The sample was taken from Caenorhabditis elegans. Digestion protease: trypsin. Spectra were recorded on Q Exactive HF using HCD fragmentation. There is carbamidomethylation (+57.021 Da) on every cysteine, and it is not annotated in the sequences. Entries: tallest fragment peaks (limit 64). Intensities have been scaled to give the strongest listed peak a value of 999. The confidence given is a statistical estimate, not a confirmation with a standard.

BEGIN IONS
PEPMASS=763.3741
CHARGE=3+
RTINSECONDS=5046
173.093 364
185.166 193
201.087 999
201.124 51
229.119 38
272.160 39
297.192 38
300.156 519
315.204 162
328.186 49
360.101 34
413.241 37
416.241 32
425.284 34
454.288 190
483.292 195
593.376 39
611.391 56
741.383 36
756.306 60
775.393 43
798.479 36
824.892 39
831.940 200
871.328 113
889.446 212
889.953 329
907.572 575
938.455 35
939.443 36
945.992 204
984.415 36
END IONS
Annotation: 315.204 y3, 483.292 y5, 611.391 y6, 907.572 y9, 454.288 y9++, 938.455 y17++, 201.087 b2, 300.156 b3, 413.241 b4, 201.124 y2-NH3, 297.192 y3-H2O, 775.393 y15-H3PO4++, 831.940 y16-H3PO4++, 889.446 y17-H3PO4++, 945.992 y18-H3PO4++, 173.093 a2, 272.160 a3, 229.119 int EV, 328.186 int VID, 593.376 int PAKKPA, 889.953 y17-H3PO4++ iso1
Possible peptides: {"AEVIDLS(+79.97)DDDEVPAKKPAPAK": "90%"}
Matched intensity: 87%; Bonds covered: 7 of 20; Protein: DNA topoisomerase 2 top-2 (top-2, Q23670); Species: Caenorhabditis elegans; Order not shown by the fragments: A1-E2, D5-V12, P13-K15, P17-A18, P19-K21